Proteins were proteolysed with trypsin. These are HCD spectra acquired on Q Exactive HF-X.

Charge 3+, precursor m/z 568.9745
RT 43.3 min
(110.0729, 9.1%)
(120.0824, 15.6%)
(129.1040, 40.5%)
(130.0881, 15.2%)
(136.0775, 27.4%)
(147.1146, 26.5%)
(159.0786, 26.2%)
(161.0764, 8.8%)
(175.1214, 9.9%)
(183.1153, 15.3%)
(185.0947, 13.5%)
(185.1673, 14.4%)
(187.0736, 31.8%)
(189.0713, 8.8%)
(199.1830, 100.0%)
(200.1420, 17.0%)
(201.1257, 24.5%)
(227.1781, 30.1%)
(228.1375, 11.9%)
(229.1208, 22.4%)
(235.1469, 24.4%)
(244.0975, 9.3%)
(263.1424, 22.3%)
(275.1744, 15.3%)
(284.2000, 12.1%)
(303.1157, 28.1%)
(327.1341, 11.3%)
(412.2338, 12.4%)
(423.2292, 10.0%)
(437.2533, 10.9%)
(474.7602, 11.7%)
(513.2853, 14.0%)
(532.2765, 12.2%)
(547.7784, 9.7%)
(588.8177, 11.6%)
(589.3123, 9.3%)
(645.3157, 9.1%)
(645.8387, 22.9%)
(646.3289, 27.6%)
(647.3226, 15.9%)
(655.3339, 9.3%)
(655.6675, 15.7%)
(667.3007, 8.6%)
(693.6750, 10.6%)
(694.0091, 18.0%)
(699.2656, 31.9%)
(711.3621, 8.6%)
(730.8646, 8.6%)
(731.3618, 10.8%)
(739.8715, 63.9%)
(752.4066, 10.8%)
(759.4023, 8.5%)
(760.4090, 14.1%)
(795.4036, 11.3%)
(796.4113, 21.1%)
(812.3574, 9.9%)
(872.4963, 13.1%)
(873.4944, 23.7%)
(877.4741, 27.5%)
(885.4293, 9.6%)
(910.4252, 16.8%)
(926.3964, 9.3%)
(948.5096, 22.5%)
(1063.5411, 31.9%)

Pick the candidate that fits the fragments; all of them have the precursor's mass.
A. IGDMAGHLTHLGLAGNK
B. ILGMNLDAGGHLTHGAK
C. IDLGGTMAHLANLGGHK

Option B.

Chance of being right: 99%
Explained peaks: 147.1146: y1, 275.1744: y3, 412.2338: y4, 513.2853: y5, 877.4741: y9, 948.5096: y10, 474.7602: y10^2, 1063.5411: y11, 532.2765: y11^2, 588.8177: y12^2, 645.8387: y13^2, 711.3621: y14^2, 739.8715: y15^2, 796.4113: y16^2, 227.1781: b2, 284.2000: b3, 129.1040: y1-H2O, 130.0881: y1-NH3, 200.1420: y2-H2O, 201.1257: y2-NH3, 730.8646: y15-H2O^2, 731.3618: y15-NH3^2, 199.1830: a2, 159.0786: int(DA-CO), 161.0764: int(GM-CO), 187.0736: int(DA), 189.0713: int(GM), 228.1375: int(NL), 229.1208: int(LD), 244.0975: int(DAG), 303.1157: int(GMN), 110.0729: imm H